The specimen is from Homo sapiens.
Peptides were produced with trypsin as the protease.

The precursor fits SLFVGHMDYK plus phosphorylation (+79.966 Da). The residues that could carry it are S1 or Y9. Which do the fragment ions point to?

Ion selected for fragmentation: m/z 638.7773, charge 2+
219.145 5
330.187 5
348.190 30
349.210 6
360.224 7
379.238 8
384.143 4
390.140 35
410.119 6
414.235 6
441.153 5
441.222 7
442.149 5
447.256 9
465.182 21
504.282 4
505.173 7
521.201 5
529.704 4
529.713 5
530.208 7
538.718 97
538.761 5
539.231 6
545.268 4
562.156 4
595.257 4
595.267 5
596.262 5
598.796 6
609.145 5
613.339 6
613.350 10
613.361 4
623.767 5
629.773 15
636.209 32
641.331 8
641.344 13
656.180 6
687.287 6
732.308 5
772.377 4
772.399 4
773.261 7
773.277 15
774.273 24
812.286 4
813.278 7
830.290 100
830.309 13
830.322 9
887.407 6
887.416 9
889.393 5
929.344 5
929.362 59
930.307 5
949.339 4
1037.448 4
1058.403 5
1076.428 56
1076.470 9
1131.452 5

Modified at Y9: SLFVGHMDY[+79.9663]K. The site that agrees with y8++ at 538.718, y6 at 830.290 and y7 at 929.362 is Y9 and not S1.

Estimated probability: 99%
Peak identities: 330.187: b3-H2O | 348.190: b3 | 390.140: y2 | 441.153: int(GHMD) | 441.222: int(FVGH) | 447.256: b4 | 465.182: y7++ | 504.282: b5 | 505.173: y3 | 529.713: y8-H2O++ | 530.208: y8-NH3++ | 538.718: y8++ | 595.257: y9++ | 629.773: p-H2O++ | 636.209: y4 | 641.344: b6 | 772.377: b7 | 773.261: y5 | 812.286: y6-H2O | 813.278: y6-NH3 | 830.290: y6 | 887.407: b8 | 929.362: y7 | 1058.403: y8-H2O | 1076.428: y8